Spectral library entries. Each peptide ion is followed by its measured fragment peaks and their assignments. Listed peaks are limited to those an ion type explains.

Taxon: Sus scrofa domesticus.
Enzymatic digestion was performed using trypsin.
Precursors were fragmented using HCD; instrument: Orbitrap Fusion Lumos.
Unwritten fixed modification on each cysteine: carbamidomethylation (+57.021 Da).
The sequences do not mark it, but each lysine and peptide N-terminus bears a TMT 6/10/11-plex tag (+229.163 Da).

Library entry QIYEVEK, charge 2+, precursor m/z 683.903
136.075, Intensität 6 <Y immonium>
230.170, Intensität 100 <cleaved tag>
293.113, Intensität 4 <YE internal>
330.233, Intensität 19 <a(1)>
358.228, Intensität 45 <b(1)>
376.275, Intensität 33 <y(1)>
406.197, Intensität 3 <IYE internal>
443.318, Intensität 7 <a(2)>
471.312, Intensität 20 <b(2)>
487.307, Intensität 3 <y(2)-18>
505.318, Intensität 13 <y(2)>
604.386, Intensität 15 <y(3)>
606.378, Intensität 4 <a(3)>
634.375, Intensität 11 <b(3)>
715.419, Intensität 2 <y(4)-18>
733.428, Intensität 10 <y(4)>
735.423, Intensität 6 <a(4)>
763.418, Intensität 27 <b(4)>
834.491, Intensität 2 <a(5)>
862.485, Intensität 6 <b(5)>
896.492, Intensität 15 <y(5)>
991.526, Intensität 4 <b(6)>
1009.574, Intensität 7 <y(6)>
Confidence in the match: very high, 99%

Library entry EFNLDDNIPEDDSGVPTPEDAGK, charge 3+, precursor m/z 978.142
120.081, Intensität 29 <F immonium>
171.112, Intensität 10 <PT-28 internal>
181.097, Intensität 6 <PT-18 internal>
199.107, Intensität 26 <PT internal>
227.102, Intensität 24 <PE internal>
230.170, Intensität 100 <cleaved tag>
331.217, Intensität 8 <a(1)>
342.129, Intensität 30 <PED internal>
359.212, Intensität 18 <b(1)>
376.276, Intensität 35 <y(1)>
423.232, Intensität 8 <y(6)^2>
433.297, Intensität 30 <y(2)>
457.156, Intensität 19 <PEDD internal>
504.334, Intensität 36 <y(3)>
506.281, Intensität 12 <b(2)>
619.361, Intensität 30 <y(4)>
620.324, Intensität 29 <b(3)>
705.413, Intensität 6 <a(4)>
733.408, Intensität 11 <b(4)>
748.403, Intensität 13 <y(5)>
830.427, Intensität 23 <b(5)-18>
845.455, Intensität 42 <y(6)>
848.434, Intensität 21 <b(5)>
963.461, Intensität 44 <b(6)>
1043.555, Intensität 31 <y(8)>
1049.509, Intensität 10 <a(7)>
1060.482, Intensität 8 <b(7)-17>
1077.503, Intensität 50 <b(7)>
1162.593, Intensität 7 <a(8)>
1190.588, Intensität 10 <b(8)>
Confidence in the match: very high, 99%

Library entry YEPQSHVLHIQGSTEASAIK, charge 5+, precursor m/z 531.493
110.071, Intensität 10 <H immonium>
136.076, Intensität 7 <Y immonium>
223.155, Intensität 4 <LH-28 internal>
230.170, Intensität 32 <cleaved tag>
251.150, Intensität 4 <LH internal>
376.276, Intensität 100 <y(1)>
393.234, Intensität 4 <b(1)>
477.238, Intensität 7 <b(6)-18^2>
486.243, Intensität 17 <b(6)^2>
489.360, Intensität 31 <y(2)>
521.283, Intensität 9 <b(11)^3>
522.277, Intensität 16 <b(2)>
535.778, Intensität 19 <b(7)^2>
540.290, Intensität 5 <b(12)^3>
560.398, Intensität 8 <y(3)>
592.319, Intensität 20 <b(8)^2>
660.849, Intensität 34 <b(9)^2>
717.392, Intensität 10 <b(10)^2>
747.389, Intensität 5 <b(4)>
781.420, Intensität 7 <b(11)^2>
809.931, Intensität 4 <b(12)^2>
810.433, Intensität 5 <b(12)^2 M+1>
834.420, Intensität 8 <b(5)>
844.442, Intensität 4 <b(13)-18^2>
844.943, Intensität 4 <b(13)-18^2 M+1>
971.479, Intensität 6 <b(6)>
1070.546, Intensität 6 <b(7)>
1183.631, Intensität 8 <b(8)>
Confidence in the match: very high, 99%